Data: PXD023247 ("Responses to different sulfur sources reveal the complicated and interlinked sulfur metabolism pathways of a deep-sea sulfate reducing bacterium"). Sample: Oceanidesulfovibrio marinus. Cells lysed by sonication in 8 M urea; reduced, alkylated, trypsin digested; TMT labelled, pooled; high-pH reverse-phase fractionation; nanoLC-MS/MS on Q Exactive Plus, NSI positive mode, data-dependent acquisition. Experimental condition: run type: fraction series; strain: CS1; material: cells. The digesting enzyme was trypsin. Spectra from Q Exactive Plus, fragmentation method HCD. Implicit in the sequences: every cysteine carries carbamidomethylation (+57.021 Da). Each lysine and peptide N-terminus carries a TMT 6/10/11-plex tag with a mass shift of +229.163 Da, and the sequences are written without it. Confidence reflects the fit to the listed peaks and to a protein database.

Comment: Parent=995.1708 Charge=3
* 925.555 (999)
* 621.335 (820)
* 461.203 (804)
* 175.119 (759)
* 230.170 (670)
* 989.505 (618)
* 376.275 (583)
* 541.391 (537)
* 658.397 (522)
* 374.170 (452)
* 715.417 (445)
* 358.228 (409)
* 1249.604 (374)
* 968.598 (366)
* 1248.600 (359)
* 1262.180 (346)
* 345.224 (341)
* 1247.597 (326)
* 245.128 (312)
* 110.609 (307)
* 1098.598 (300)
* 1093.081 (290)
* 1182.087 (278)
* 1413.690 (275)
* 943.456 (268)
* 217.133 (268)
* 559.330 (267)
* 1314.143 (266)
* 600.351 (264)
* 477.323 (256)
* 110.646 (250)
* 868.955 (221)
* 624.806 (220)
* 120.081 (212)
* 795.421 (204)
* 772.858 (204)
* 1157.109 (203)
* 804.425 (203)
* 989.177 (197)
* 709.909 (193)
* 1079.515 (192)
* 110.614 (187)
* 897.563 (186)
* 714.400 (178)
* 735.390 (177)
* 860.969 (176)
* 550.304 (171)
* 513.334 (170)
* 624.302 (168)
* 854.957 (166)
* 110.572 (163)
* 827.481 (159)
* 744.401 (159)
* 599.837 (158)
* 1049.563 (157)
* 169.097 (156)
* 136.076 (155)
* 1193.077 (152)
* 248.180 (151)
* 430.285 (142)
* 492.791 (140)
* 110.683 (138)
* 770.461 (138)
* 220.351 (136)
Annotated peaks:
175.12  y1
345.22  y3
621.34  y5
1079.52  y10
1247.60  y12
624.30  y12 2+
943.46  y18 2+
358.23  b1
600.35  b3
714.40  b4
827.48  b5
1098.60  b8
120.08  immonium F
230.17  tag ion
624.81  y12 2+ isotope
1248.60  y12 isotope
1249.60  y12 2nd isotope
Possible sequences:
- QLENLGVDVIEAGFPAASQGDFEAVR plus a sodium ion in place of a proton (+21.982 Da), site not determined (low, 40%)
Precursor neutral mass: 2982.491 Da